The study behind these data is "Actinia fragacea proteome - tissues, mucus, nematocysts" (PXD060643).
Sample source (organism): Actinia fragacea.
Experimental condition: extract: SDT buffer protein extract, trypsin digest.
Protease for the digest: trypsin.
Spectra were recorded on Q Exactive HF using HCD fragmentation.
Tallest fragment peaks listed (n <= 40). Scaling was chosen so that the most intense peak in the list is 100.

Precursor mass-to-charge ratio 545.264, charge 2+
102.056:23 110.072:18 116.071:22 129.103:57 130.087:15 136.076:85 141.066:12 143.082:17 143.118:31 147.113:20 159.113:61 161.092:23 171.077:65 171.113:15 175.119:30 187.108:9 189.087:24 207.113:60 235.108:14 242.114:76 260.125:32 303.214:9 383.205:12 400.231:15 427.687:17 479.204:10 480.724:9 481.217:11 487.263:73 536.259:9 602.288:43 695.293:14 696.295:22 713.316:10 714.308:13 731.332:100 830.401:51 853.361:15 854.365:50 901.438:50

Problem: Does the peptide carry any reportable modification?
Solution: No reportable modification.

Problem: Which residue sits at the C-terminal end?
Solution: Arginine [R].

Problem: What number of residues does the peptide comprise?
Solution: Length: 10 residues.

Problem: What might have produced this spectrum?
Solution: STAVEDSPQR, confident, 99%

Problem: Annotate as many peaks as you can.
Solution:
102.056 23 immonium E
110.072 18 unassigned
116.071 22 unassigned
129.103 57 unassigned
130.087 15 unassigned
136.076 85 unassigned
141.066 12 unassigned
143.082 17 unassigned
143.118 31 AV-CO internal
147.113 20 unassigned
159.113 61 unassigned
161.092 23 a2
171.077 65 b2-H2O
171.113 15 AV internal
175.119 30 y1
187.108 9 unassigned
189.087 24 b2
207.113 60 unassigned
235.108 14 unassigned
242.114 76 b3-H2O
260.125 32 b3
303.214 9 unassigned
383.205 12 y3-NH3
400.231 15 y3
427.687 17 unassigned
479.204 10 unassigned
480.724 9 unassigned
481.217 11 unassigned
487.263 73 y4
536.259 9 p-H2O++
602.288 43 y5
695.293 14 unassigned
696.295 22 unassigned
713.316 10 y6-H2O
714.308 13 y6-NH3
731.332 100 y6
830.401 51 y7
853.361 15 unassigned
854.365 50 unassigned
901.438 50 y8

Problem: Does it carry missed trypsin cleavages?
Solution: It has none.

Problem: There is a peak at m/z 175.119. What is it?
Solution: Peak m/z 175.119 -> y1: the last residue (R), charge 1+.

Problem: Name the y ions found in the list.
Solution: y1, y3, y4, y5, y6, y7 and y8.